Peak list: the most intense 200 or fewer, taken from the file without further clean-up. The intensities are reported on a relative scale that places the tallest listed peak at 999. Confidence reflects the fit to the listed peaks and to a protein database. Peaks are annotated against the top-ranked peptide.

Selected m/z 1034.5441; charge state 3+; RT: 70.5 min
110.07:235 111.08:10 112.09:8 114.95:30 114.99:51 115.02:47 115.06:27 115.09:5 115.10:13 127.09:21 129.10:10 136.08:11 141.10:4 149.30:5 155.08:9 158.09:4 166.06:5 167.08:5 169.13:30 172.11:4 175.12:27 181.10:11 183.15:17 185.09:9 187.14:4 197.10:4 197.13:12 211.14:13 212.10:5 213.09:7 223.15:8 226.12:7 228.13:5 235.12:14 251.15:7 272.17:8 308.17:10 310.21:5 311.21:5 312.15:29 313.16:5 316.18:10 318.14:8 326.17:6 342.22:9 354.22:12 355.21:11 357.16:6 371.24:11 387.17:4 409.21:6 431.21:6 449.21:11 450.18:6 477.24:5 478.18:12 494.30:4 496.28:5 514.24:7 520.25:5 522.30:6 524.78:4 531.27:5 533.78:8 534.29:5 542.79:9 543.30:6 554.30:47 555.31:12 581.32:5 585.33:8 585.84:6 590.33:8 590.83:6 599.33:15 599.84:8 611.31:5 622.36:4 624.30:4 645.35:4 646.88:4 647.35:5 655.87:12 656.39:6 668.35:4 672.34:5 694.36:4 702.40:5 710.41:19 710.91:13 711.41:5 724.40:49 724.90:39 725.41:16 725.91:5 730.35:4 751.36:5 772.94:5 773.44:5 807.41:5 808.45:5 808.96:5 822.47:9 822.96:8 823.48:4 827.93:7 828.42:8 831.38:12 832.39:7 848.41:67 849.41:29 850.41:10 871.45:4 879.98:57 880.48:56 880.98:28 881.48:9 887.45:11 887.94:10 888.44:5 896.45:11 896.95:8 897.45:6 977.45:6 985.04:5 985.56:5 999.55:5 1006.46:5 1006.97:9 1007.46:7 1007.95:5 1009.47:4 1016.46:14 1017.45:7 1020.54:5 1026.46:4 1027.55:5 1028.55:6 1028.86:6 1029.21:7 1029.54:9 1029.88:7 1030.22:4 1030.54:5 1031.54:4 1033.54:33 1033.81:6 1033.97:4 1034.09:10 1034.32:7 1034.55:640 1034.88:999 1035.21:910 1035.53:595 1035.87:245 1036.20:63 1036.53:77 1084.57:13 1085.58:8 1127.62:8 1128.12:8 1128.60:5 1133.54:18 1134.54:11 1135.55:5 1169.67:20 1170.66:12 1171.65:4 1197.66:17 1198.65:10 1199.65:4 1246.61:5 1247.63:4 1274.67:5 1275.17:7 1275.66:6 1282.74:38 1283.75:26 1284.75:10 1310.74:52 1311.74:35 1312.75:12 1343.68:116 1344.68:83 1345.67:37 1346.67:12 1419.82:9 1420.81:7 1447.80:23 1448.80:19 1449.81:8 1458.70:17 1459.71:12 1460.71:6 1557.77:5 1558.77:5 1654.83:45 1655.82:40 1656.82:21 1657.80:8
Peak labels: 110.07 = immonium H | 111.08 = immonium H isotope | 112.09 = immonium R-NH3 | 127.09 = int(PG-CO) | 136.08 = immonium Y | 155.08 = int(PG) | 158.09 = y1-NH3 | 169.13 = int(PV-CO) | 175.12 = y1 | 183.15 = int(PI-CO) | 185.09 = int(PD-CO) | 197.13 = int(PV) | 211.14 = int(PI) | 213.09 = int(PD) | 223.15 = int(LH-CO) | 235.12 = int(HP) | 251.15 = int(LH) | 310.21 = int(PIV) | 312.15 = int(PVD) | 313.16 = int(PVD) isotope | 318.14 = int(PGY) | 326.17 = int(DPI) | 342.22 = b2 | 354.22 = y3-NH3 | 357.16 = int(C(cam)PV) | 371.24 = y3 | 409.21 = int(PVDP) | 449.21 = int(HPVD) | 478.18 = int(PGYC(cam)) | 514.24 = y4-NH3 | 531.27 = y4 | 533.78 = b10-H2O²⁺ | 534.29 = b10-H2O²⁺ isotope | 542.79 = b10²⁺ | 554.30 = b4 | 555.31 = b4 isotope | 590.33 = b11-H2O²⁺ | 590.83 = b11-H2O²⁺ isotope | 599.33 = b11²⁺ | 599.84 = b11²⁺ isotope | 655.87 = b12²⁺ | 672.34 = y12²⁺ | 694.36 = b6-H2O | 724.40 = b13²⁺ | 724.90 = b13²⁺ isotope | 725.41 = b13²⁺ 2nd isotope | 725.91 = b13²⁺ 3rd isotope | 751.36 = y6 | 772.94 = b14²⁺ | 773.44 = b14²⁺ isotope | 822.47 = b15²⁺ | 822.96 = b15²⁺ isotope | 831.38 = y7-NH3 | 848.41 = y7 | 849.41 = y7 isotope | 850.41 = y7 2nd isotope | 879.98 = b16²⁺ | 880.48 = b16²⁺ isotope | 880.98 = b16²⁺ 2nd isotope | 881.48 = b16²⁺ 3rd isotope | 887.45 = y16-H2O²⁺ | 887.94 = y16-H2O²⁺ isotope | 888.44 = y16-H2O²⁺ 2nd isotope | 896.45 = y16²⁺ | 896.95 = y16²⁺ isotope | 897.45 = y16²⁺ 2nd isotope | 977.45 = y8 | 985.04 = b18²⁺ | 999.55 = a9 | 1016.46 = y9-H2O | 1017.45 = y9-NH3 | 1027.55 = b9 | 1028.55 = p-H2O³⁺ | 1028.86 = p-NH3³⁺ | 1034.55 = p³⁺ | 1034.88 = p³⁺ isotope | 1035.21 = p³⁺ 2nd isotope | 1084.57 = b10 | 1085.58 = b10 isotope | 1133.54 = y10 | 1134.54 = y10 isotope | 1135.55 = y10 2nd isotope | 1169.67 = a11 | 1170.66 = a11 isotope | 1197.66 = b11 | 1198.65 = b11 isotope | 1199.65 = b11 2nd isotope | 1246.61 = y11 | 1274.67 = y24²⁺ | 1275.17 = y24²⁺ isotope | 1275.66 = y24²⁺ 2nd isotope | 1282.74 = a12 | 1283.75 = a12 isotope | 1284.75 = a12 2nd isotope | 1310.74 = b12 | 1311.74 = b12 isotope | 1312.75 = b12 2nd isotope | 1343.68 = y12 | 1344.68 = y12 isotope | 1345.67 = y12 2nd isotope | 1346.67 = y12 3rd isotope | 1447.80 = b13 | 1448.80 = b13 isotope | 1449.81 = b13 2nd isotope | 1458.70 = y13 | 1459.71 = y13 isotope | 1460.71 = y13 2nd isotope | 1557.77 = y14 | 1558.77 = y14 isotope | 1654.83 = y15
Likeliest peptide: RK(cam)PDGTTTLGLLHPVDPIVGEPGYC(cam)PVR, less likely or (cam)-RKPDGTTTLGLLHPVDPIVGEPGYC(cam)PVR, less likely
Observed mass: 3100.610 Da

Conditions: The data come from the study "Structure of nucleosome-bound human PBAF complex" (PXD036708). Source organism: Homo sapiens. Experimental condition: strain: Expi293F; material: purified recombinant PBAF complex bound to acetylated nucleosome; treatment: DSS cross-linking with ADP-BeF3. Proteolytic enzyme: trypsin. Instrument and fragmentation method: Q Exactive, HCD.